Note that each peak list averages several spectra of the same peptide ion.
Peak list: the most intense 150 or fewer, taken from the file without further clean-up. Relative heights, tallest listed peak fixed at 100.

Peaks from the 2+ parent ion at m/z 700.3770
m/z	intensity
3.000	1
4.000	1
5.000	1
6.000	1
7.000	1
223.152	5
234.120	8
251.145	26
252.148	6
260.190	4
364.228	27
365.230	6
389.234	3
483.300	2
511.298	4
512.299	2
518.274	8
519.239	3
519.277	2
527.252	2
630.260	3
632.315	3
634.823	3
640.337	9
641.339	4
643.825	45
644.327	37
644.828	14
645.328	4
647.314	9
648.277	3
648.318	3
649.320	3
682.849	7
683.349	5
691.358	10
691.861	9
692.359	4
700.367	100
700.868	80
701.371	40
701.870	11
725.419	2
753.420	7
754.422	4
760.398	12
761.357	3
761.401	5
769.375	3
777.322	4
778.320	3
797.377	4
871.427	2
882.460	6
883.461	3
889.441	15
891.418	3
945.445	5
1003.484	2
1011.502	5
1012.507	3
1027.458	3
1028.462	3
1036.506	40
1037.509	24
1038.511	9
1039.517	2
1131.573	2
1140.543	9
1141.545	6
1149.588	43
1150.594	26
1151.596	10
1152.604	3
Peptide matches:
#1 LHLFELEEELK (high, 99%)
Modified residues: none; Chemical formula: C65H102N14O20; Calculated mass: 1398.7395 Da; Matched intensity: 92%; Bonds covered: 9 of 10; Stretches of unproven order: L10-K11
Assignments:
260.19: y2
389.23: y3
518.27: y4
647.31: y5
760.40: y6
889.44: y7
1036.51: y8
1149.59: y9
643.83: y10++
251.15: b2
364.23: b3
511.30: b4
640.34: b5
753.42: b6
882.46: b7
1011.50: b8
1140.54: b9
871.43: y7-H2O
1131.57: y9-H2O
634.82: y10-H2O++
223.15: a2
483.30: a4
725.42: a6
691.36: precursor-H2O++
700.37: precursor++
519.24: FELE internal
527.25: HLFE internal
252.15: b2 iso1
365.23: b3 iso1
512.30: b4 iso1
519.28: y4 iso1
641.34: b5 iso1
644.33: y10++ iso1
644.83: y10++ iso2
645.33: y10++ iso3
648.32: y5 iso1
649.32: y5 iso2
691.86: precursor-H2O++ iso1
692.36: precursor-H2O++ iso2
700.87: precursor++ iso1
701.37: precursor++ iso2
701.87: precursor++ iso3
754.42: b6 iso1
761.40: y6 iso1
883.46: b7 iso1
1012.51: b8 iso1
1037.51: y8 iso1
1038.51: y8 iso2
1039.52: y8 iso3
1141.55: b9 iso1
1150.59: y9 iso1
1151.60: y9 iso2
1152.60: y9 iso3

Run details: The origin of the sample is Zea mays. Fragmentation | CID.